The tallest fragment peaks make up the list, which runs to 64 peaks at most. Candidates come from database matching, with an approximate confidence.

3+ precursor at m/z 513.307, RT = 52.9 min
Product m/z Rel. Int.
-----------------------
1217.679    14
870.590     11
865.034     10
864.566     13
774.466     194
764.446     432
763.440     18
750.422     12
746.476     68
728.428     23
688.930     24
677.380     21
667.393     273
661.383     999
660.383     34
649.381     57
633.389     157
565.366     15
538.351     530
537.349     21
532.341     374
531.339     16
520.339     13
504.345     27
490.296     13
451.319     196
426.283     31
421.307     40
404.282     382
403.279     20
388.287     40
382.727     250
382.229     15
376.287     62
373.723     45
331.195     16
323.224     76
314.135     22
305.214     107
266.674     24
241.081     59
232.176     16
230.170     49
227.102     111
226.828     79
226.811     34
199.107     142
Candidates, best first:
#1 (tmtpro)-VQELPESK(tmtpro): 99%
Chemical formula: C56[13C]14H118N12[15N]4O21
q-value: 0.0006
Neutral mass: 1536.899 Da
Residues whose order the peaks leave open: none
Peak assignments:
mz,ion
661.38,b3
538.35,y2
764.45,y4
404.28,b1
532.34,b2
667.39,y3
382.73,y4(2+)
451.32,y1
774.47,b4
633.39,a3
199.11,internal-PE-28
227.10,internal-PE
305.21,intact tag
746.48,a4
376.29,a1
649.38,y3-18
373.72,y4-18(2+)
504.35,a2
314.14,internal-PES
520.34,y2-18

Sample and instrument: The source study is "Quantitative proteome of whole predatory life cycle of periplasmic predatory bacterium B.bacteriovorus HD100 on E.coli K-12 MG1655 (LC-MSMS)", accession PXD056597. The sample material stems from Bdellovibrio bacteriovorus HD100. Experimental condition: strain: HD100 and K-12 MG1655; material: cell pellet; genotype: wild type; medium: Ca/HEPES buffer. Proteins were digested with trypsin. Acquisition instrument: Orbitrap Fusion Lumos.